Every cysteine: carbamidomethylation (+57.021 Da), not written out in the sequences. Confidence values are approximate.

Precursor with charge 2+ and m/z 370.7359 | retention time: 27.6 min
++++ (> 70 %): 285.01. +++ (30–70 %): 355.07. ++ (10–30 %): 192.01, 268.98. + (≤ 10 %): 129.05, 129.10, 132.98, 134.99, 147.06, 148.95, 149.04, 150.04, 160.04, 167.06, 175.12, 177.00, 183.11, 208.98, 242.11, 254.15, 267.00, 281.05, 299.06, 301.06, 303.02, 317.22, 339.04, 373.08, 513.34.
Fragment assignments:
129.10 y1-H2O
317.22 y3
513.34 y5
Rank 1: LNPVGLK
P(correct): 90%
Next best: none
Calculated monoisotopic mass: 739.4592 Da
Error: -2.7 ppm
Observed mass: 739.457 Da
Stretches of unproven order: L1-N2, P3-V4, G5-K7

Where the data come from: enzyme=trypsin. These are HCD spectra acquired on LTQ Orbitrap Elite.